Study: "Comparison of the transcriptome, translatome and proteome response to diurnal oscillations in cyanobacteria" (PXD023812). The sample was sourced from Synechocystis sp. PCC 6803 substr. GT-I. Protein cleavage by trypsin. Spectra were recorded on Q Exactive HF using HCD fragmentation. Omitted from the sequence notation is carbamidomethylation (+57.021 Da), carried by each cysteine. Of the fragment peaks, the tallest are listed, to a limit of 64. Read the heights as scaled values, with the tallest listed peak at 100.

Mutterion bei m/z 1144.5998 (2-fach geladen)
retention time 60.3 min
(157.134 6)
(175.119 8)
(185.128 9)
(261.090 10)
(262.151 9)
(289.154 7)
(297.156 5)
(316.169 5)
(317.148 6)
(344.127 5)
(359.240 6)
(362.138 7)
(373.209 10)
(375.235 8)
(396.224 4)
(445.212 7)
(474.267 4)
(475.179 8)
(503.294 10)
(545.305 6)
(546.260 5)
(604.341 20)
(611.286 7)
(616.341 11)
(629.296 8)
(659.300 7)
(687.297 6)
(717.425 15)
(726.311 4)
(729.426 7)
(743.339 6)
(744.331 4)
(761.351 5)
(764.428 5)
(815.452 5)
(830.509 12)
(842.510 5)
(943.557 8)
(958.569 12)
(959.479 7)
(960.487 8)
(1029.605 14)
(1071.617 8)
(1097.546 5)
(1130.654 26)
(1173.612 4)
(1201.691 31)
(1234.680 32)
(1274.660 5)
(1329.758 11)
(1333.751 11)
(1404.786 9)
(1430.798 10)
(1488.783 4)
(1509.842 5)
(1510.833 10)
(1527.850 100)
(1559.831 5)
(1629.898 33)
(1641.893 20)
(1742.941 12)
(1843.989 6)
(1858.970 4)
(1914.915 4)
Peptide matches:
- AIMETTNPTQATAQLLTQLSR (0.99)
Mods: none
Monoisotopic mass: 2287.1842 Da
Matched intensity: 63%
Bond coverage: 19 of 20
Protein match: Thiamine-phosphate synthase (thiE, P72965)
Protein positions: 320-340
Order taken from the database: A1-I2
Ion assignments:
157.13 → a(2)
175.12 → y(1)
185.13 → b(2)
261.09 → int(ME)
262.15 → y(2)
316.17 → b(3)
317.15 → int(TTN)
344.13 → int(MET-H2O)
362.14 → int(MET)
375.24 → y(3)
445.21 → b(4)
503.29 → y(4)
546.26 → b(5)
604.34 → y(5)
629.30 → b(6)-H2O
717.43 → y(6)
743.34 → b(7)-H2O
744.33 → b(7)-NH3
761.35 → b(7)
764.43 → y(14)(2+)
830.51 → y(7)
958.57 → y(8)
1029.61 → y(9)
1130.65 → y(10)
1201.69 → y(11)
1329.76 → y(12)
1430.80 → y(13)
1509.84 → y(14)-H2O
1510.83 → y(14)-NH3
1527.85 → y(14)
1641.89 → y(15)
1742.94 → y(16)
1843.99 → y(17)
Further peaks fit a co-eluting peptide: QMLEDIATLTGGQVISEDAGLK [z=2] - y(12) 1173.61, y(13) 1274.66, y(15) 1488.78, y(16) 1559.83